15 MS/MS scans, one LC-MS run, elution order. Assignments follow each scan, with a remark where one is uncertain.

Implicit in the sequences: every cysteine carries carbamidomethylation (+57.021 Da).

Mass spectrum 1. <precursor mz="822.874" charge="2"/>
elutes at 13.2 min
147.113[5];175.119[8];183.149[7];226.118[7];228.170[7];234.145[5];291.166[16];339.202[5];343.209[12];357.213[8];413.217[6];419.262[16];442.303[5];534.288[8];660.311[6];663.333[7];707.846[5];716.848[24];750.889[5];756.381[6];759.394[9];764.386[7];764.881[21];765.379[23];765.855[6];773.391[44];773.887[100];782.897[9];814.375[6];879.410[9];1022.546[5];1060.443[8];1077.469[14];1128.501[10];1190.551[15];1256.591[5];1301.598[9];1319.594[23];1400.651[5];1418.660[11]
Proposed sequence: KVELS(+79.97)ESEEDKGSK
Est. probability: 85%
Next best: KVELSES(+79.97)EEDKGSK, probability 15%
The peaks do not settle the modification site.
Theoretical neutral mass: 1643.7291 Da
Protein: Serine/arginine repetitive matrix protein 1 (Srrm1, Q52KI8)
Position in protein: 457-470
Identified fragments (top candidate): 147.113 = y1 | 228.170 = b2 | 234.145 = y2 | 291.166 = y3 | 339.202 = b3-H2O | 357.213 = b3 | 419.262 = y4 | 534.288 = y5 | 663.333 = y6 | 773.887 = precursor-H3PO4 2+ | 879.410 = y8 | 1077.469 = y10-H3PO4 | 1128.501 = b10-H3PO4 | 1190.551 = y11-H3PO4 | 1256.591 = b11-H3PO4 | 1319.594 = y12-H3PO4 | 1400.651 = b13-H3PO4 | 1418.660 = y13-H3PO4

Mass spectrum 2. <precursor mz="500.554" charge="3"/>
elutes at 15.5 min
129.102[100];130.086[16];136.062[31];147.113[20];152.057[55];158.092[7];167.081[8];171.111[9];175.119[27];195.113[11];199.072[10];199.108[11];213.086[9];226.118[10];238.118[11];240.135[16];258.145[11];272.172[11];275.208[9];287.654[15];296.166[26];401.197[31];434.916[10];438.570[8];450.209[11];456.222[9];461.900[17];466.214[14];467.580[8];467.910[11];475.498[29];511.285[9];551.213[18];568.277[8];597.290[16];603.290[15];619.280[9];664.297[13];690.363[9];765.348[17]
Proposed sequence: KSAPSS(+79.97)PTLDCEK
Est. probability: 80%
Next best: KSAPS(+79.97)SPTLDCEK, probability 5%; none of these, probability 15%
The peaks do not settle the modification site.
Protein: Nuclear distribution protein nudE-like 1 (Ndel1, Q9ERR1)
Position in protein: 193-205
Identified fragments (top candidate): 129.102 = y1-H2O | 130.086 = y1-NH3 | 147.113 = y1 | 199.108 = b2-NH3 | 258.145 = y2-H2O | 466.214 = b9-H2O 2+ | 551.213 = y4 | 664.297 = y5 | 765.348 = y6

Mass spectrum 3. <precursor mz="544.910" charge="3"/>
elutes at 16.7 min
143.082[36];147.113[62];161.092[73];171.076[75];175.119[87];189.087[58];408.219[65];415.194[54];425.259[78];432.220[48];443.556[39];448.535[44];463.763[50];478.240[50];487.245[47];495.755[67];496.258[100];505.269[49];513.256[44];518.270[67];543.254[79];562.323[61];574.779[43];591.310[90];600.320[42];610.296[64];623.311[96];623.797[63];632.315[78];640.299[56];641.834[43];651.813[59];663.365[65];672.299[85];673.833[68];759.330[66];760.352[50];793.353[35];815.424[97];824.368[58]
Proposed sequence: TSTPVRS(+79.97)PGGSTMM(+15.99)K
Est. probability: 85%
Next best: none of these, probability 15%
Theoretical neutral mass: 1631.7048 Da
Protein: Paralemmin-1 (Palm, Q9Z0P4)
Position in protein: 151-165
Identified fragments: 147.113 = y1 | 161.092 = a2 | 171.076 = b2-H2O | 189.087 = b2 | 448.535 = y12 3+ | 574.779 = y11-H3PO4 2+ | 623.311 = y12-H3PO4 2+ | 640.299 = y12-CH4SO 2+ | 672.299 = y12 2+ | 673.833 = y13-H3PO4 2+ | 824.368 = y8

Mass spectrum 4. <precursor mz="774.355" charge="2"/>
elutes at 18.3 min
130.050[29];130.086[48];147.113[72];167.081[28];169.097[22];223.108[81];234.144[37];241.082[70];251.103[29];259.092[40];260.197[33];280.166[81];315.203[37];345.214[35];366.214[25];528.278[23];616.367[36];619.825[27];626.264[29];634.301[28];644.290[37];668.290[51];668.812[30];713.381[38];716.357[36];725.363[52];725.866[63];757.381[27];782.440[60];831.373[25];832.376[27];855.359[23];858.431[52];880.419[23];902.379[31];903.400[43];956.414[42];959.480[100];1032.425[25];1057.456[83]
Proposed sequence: SYSSKDPS(+79.97)PTLASK
Est. probability: 90%
Theoretical neutral mass: 1546.6916 Da
Protein: Signal-induced proliferation-associated 1-like protein 1 (Sipa1l1, Q8C0T5)
Position in protein: 1705-1718
Identified fragments: 130.086 = y1-NH3 | 147.113 = y1 | 223.108 = a2 | 234.144 = y2 | 251.103 = b2 | 616.367 = y6 | 668.290 = b6 | 725.363 = precursor-H3PO4 2+ | 725.866 = precursor-H3PO4 2+ iso1 | 782.440 = y8-H3PO4 | 880.419 = y8

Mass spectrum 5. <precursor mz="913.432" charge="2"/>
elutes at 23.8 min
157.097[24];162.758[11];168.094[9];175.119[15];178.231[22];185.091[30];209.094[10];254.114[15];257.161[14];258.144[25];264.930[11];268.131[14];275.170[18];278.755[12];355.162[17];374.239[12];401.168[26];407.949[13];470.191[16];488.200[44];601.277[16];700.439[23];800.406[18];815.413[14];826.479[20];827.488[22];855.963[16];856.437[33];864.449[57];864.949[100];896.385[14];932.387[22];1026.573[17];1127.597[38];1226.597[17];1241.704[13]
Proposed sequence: SPSTDITAEGS(+79.97)PTKVQK
Est. probability: 95%
Theoretical neutral mass: 1824.8506 Da
Protein: Potassium voltage-gated channel subfamily KQT member 5 (Kcnq5, Q9JK45)
Position in protein: 448-464
Identified fragments: 157.097 = a2 | 185.091 = b2 | 254.114 = b3-H2O | 257.161 = y2-H2O | 258.144 = y2-NH3 | 275.170 = y2 | 355.162 = b4-H2O | 374.239 = y3 | 401.168 = internal-PSTD | 470.191 = b5-H2O | 488.200 = b5 | 601.277 = b6 | 700.439 = y6 | 826.479 = y8-H3PO4 | 864.449 = precursor-H3PO4 2+ | 864.949 = precursor-H3PO4 2+ iso1 | 1026.573 = y10-H3PO4 | 1127.597 = y11-H3PO4

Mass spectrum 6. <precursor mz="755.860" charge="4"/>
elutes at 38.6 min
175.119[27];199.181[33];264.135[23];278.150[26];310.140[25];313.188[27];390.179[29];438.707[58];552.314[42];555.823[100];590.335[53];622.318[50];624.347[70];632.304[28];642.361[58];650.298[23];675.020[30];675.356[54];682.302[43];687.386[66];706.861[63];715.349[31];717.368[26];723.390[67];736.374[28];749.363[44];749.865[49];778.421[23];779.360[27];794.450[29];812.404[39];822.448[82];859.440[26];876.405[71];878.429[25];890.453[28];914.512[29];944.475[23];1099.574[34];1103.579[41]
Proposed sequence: RPTTPAPTPTT(+79.97)PPQPPDPSKPPPGPM(+15.99)QH
Est. probability: 55%
Next best: RPTTPAPTPT(+79.97)TPPQPPDPSKPPPGPM(+15.99)QH, probability 30%; none of these, probability 15%
The peaks do not settle the modification site.
Protein: E3 ubiquitin-protein ligase PPP1R11 (Ppp1r11, A5A4Y9)
Position in protein: 104-131
Identified fragments (top candidate): 310.140 = internal-PPD | 313.188 = internal-PSK | 390.179 = y7 2+ | 438.707 = y8 2+ | 622.318 = internal-PPDPSK | 624.347 = b6 | 632.304 = internal-PPQPPD | 682.302 = y6 | 715.349 = y7-CH4SO | 717.368 = y14-CH4SO 2+ | 749.363 = y14 2+ | 749.865 = y14 2+ iso1 | 779.360 = y7 | 794.450 = a8 | 812.404 = y8-CH4SO | 822.448 = b8 | 876.405 = y8 | 1103.579 = b11-H3PO4

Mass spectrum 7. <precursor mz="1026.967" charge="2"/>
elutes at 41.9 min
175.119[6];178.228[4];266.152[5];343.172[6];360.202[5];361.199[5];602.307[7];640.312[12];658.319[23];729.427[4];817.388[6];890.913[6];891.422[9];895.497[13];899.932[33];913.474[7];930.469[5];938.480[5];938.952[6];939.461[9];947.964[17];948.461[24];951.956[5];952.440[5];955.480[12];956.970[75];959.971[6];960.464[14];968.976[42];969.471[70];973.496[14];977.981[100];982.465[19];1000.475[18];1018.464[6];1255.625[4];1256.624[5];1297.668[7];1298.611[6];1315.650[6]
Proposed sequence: RGES(+79.97)LDNLDSQRPGSWR
Est. probability: 85%
Next best: none of these, probability 15%
Theoretical neutral mass: 2051.9174 Da
Protein: LIM domain only 7 (Lmo7, A0AAQ4VMW3)
Position in protein: 1544-1560
Identified fragments: 175.119 = y1 | 343.172 = b3 | 361.199 = y2 | 602.307 = y5 | 640.312 = b6-H3PO4 | 890.913 = b16-H3PO4 2+ | 891.422 = b16-H3PO4 2+ iso1 | 899.932 = y16-H3PO4 2+ | 955.480 = y8-H2O | 973.496 = y8 | 977.981 = precursor-H3PO4 2+ | 982.465 = b9-H3PO4 | 1018.464 = precursor-NH3 2+ | 1298.611 = y11-NH3 | 1315.650 = y11

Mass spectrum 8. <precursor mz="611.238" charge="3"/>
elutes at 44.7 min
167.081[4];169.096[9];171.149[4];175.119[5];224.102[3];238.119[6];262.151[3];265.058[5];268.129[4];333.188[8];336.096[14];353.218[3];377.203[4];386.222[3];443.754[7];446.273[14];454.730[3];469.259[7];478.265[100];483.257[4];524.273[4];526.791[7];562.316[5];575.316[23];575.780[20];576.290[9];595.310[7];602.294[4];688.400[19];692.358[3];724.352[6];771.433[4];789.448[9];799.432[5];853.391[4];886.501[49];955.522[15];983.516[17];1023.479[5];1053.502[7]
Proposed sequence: VVS(+79.97)STS(+79.97)EEEEAFTEK
Est. probability: 25%
Next best: VVSS(+79.97)TS(+79.97)EEEEAFTEK, probability 20%; VVS(+79.97)S(+79.97)TSEEEEAFTEK, probability 15%; VVS(+79.97)ST(+79.97)SEEEEAFTEK, probability 10%; none of these, probability 30%
The peaks do not settle the modification site.
Identified fragments (top candidate): 171.149 = a2 | 377.203 = y3 | 524.273 = y4 | 595.310 = y5 | 724.352 = y6 | 853.391 = y7

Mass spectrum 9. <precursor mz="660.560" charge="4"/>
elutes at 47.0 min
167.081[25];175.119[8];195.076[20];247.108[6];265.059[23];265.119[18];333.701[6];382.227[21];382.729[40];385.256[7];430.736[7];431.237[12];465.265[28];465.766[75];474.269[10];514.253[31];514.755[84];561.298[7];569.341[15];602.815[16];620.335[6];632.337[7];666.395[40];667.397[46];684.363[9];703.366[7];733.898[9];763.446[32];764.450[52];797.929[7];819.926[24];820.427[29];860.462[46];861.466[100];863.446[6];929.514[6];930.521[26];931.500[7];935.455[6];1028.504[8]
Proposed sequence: T(+79.97)RSWESSSPVDRPELEAASPTTR
Est. probability: 25%
Next best: TRS(+79.97)WESSSPVDRPELEAASPTTR, probability 20%; TRSWES(+79.97)SSPVDRPELEAASPTTR, probability 20%; TRSWESS(+79.97)SPVDRPELEAASPTTR, probability 10%; none of these, probability 25%
The peaks do not settle the modification site.
Identified fragments (top candidate): 175.119 = y1 | 474.269 = y4 | 561.298 = y5 | 632.337 = y6 | 703.366 = y7 | 819.926 = y15 2+ | 820.427 = y15 2+ iso1 | 863.446 = y16 2+

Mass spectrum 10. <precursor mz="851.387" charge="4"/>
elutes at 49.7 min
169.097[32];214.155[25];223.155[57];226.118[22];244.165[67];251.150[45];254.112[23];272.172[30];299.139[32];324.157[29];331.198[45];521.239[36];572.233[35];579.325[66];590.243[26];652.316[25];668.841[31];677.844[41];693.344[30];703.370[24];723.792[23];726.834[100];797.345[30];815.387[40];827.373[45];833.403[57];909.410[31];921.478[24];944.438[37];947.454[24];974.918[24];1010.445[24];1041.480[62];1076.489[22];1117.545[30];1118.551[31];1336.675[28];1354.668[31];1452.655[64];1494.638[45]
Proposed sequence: YYHSPTNTVHMYPPEMAPSSAPPST(+79.97)PPTHK
Est. probability: 45%
Next best: YYHSPTNTVHMYPPEMAPSSAPPS(+79.97)TPPTHK, probability 15%; none of these, probability 40%
The peaks do not settle the modification site.
Identified fragments (top candidate): 299.139 = a2 | 324.157 = internal-PPE | 521.239 = y9 2+ | 579.325 = y5 | 909.410 = b15 2+ | 944.438 = y8 | 974.918 = b16 2+ | 1010.445 = b17 2+ | 1041.480 = y9 | 1494.638 = b12

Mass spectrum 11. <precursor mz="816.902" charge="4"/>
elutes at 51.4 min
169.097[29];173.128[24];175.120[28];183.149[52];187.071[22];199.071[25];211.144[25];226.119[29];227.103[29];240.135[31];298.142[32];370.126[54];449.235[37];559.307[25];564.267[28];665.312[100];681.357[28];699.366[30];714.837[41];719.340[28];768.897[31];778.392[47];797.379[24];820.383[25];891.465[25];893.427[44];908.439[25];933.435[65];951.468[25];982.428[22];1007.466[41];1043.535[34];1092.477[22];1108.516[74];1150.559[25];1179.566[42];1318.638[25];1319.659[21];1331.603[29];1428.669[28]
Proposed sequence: ETTKVGT(+79.97)PTDIHSEKELPITNDITDSSQK
Est. probability: 65%
Next best: ETTKVGTPTDIHS(+79.97)EKELPITNDITDSSQK, probability 10%; ETTKVGTPT(+79.97)DIHSEKELPITNDITDSSQK, probability 5%; ET(+79.97)TKVGTPTDIHSEKELPITNDITDSSQK, probability 5%; none of these, probability 15%
The peaks do not settle the modification site.
Protein: Ankyrin-2 (Ank2, Q8C8R3)
Position in protein: 2226-2254
Identified fragments (top candidate): 449.235 = y4 | 559.307 = b5 | 564.267 = y5 | 665.312 = y6 | 699.366 = b7-H3PO4 | 778.392 = y7 | 893.427 = y8 | 1007.466 = y9 | 1092.477 = b10-H2O | 1108.516 = y10 | 1318.638 = y12

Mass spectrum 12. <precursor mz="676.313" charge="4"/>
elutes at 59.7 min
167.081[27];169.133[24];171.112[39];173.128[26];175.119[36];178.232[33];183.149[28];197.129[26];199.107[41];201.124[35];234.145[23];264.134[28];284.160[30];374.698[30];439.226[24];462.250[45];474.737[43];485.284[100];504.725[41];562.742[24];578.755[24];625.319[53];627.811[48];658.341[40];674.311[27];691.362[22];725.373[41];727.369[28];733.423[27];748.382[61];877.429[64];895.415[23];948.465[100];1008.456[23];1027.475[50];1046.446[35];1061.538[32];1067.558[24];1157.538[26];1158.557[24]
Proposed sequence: TPSELHNDNFSLSTIAEGS(+79.97)HPNVR
Est. probability: 90%
Theoretical neutral mass: 2701.2133 Da
Protein: Chondroitin sulfate proteoglycan 5 (Cspg5, Q71M36)
Position in protein: 465-488
Identified fragments: 171.112 = a2 | 173.128 = internal-SL-CO | 175.119 = y1 | 199.107 = b2 | 201.124 = internal-SL | 374.698 = y7-H3PO4 2+ | 439.226 = y8-H3PO4 2+ | 474.737 = y9-H3PO4 2+ | 485.284 = y4 | 504.725 = b9 2+ | 625.319 = y12-H3PO4 2+ | 674.311 = y12 2+ | 691.362 = y6-H3PO4 | 725.373 = y14-H3PO4 2+ | 748.382 = y7-H3PO4 | 877.429 = y8-H3PO4 | 948.465 = y9-H3PO4 | 1008.456 = b9 | 1046.446 = y9 | 1061.538 = y10-H3PO4

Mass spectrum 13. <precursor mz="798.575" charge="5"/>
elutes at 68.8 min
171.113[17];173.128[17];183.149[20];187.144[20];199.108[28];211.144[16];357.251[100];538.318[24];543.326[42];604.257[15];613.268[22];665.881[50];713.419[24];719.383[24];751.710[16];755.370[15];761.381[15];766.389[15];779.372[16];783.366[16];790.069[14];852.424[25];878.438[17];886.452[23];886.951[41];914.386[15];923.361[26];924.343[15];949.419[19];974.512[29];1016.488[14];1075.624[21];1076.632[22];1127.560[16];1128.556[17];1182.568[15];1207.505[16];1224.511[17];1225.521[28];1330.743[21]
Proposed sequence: TPSELHNDNFS(+79.97)LSTIAEGSHPNDDPSAPHKIQDPLK
Est. probability: 25%
Next best: TPSELHNDNFSLSTIAEGS(+79.97)HPNDDPSAPHKIQDPLK, probability 20%; TPSELHNDNFSLS(+79.97)TIAEGSHPNDDPSAPHKIQDPLK, probability 15%; TPS(+79.97)ELHNDNFSLSTIAEGSHPNDDPSAPHKIQDPLK, probability 15%; none of these, probability 25%
The peaks do not settle the modification site.
Identified fragments (top candidate): 171.113 = a2 | 199.108 = b2 | 357.251 = y3 | 538.318 = y9 2+ | 665.881 = y12 2+ | 713.419 = y6 | 719.383 = internal-PHKIQD | 751.710 = y21 3+ | 779.372 = b7 | 886.452 = y16 2+ | 886.951 = y16 2+ iso1 | 1075.624 = y9 | 1076.632 = y9 iso1 | 1224.511 = b11-H3PO4 | 1330.743 = y12

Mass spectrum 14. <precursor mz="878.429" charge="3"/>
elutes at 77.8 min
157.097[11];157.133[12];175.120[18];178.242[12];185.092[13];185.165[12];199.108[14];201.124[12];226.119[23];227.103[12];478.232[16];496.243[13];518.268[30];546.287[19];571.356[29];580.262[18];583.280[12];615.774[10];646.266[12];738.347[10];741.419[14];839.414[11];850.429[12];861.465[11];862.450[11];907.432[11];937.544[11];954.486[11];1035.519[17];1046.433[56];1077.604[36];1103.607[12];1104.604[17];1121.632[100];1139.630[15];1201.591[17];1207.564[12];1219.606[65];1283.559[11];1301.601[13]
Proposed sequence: EPTSVSDSENIAAIPSPVTS(+79.97)PVLSR
Est. probability: 85%
Next best: none of these, probability 15%
Theoretical neutral mass: 2632.2633 Da
Protein: Phospholipase DDHD1 (Ddhd1, Q80YA3)
Position in protein: 355-379
Identified fragments: 157.097 = internal-PS-CO | 175.120 = y1 | 185.092 = internal-PS | 199.108 = a2 | 201.124 = internal-VT | 227.103 = b2 | 496.243 = b5-H2O | 518.268 = y9 2+ | 571.356 = y5 | 583.280 = b6-H2O | 738.347 = y6 | 741.419 = y7-H3PO4 | 839.414 = y7 | 937.544 = y9-H3PO4 | 1035.519 = y9 | 1046.433 = b10 | 1121.632 = y11-H3PO4 | 1201.591 = y11-H2O | 1219.606 = y11 | 1283.559 = b13-H2O | 1301.601 = b13

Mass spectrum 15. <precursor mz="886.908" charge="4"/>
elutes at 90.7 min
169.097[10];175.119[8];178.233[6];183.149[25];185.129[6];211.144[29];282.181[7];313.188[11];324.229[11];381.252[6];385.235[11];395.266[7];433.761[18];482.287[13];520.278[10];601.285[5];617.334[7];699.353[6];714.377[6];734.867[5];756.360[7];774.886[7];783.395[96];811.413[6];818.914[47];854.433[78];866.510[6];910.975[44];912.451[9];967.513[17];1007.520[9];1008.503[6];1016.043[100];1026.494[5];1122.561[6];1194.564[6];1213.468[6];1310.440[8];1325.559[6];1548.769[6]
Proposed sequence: AIQAGCS(+79.97)QDDDCLPLLAAPASVSGRPGSSFNFR
Est. probability: 90%
Theoretical neutral mass: 3543.5912 Da
Protein: Disks large-associated protein 3 (Dlgap3, Q6PFD5)
Position in protein: 504-536
Identified fragments: 169.097 = internal-AP | 175.119 = y1 | 183.149 = internal-LP-CO | 185.129 = b2 | 211.144 = internal-LP | 313.188 = b3 | 324.229 = internal-LPL | 395.266 = internal-PLLA | 699.353 = y13 2+ | 734.867 = y14 2+ | 774.886 = y15-NH3 2+ | 783.395 = y15 2+ | 818.914 = y16 2+ | 854.433 = y17 2+ | 910.975 = y18 2+ | 967.513 = y19 2+ | 1016.043 = y20 2+ | 1194.564 = y11-NH3 | 1548.769 = y15-NH3

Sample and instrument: The biological source of the sample is Mus musculus. Cortex homogenized in ammonium bicarbonate with inhibitors, acetone precipitated, reduced/alkylated (iodoethanol), barocycler trypsin digestion, C18 desalting, PolyMAC phosphopeptide enrichment; nanoLC C18 160-min gradient, Orbitrap Fusion Lumos DDA HCD. Recorded for this sample: strain: C57; material: sensorimotor cortex homogenate; treatment: monomeric alpha-synuclein (control); time: 3 months post-injection; extract: phosphopeptide enrichment (PolyMAC). For digestion, trypsin was used. Instrument = Orbitrap Fusion Lumos; fragmentation = HCD.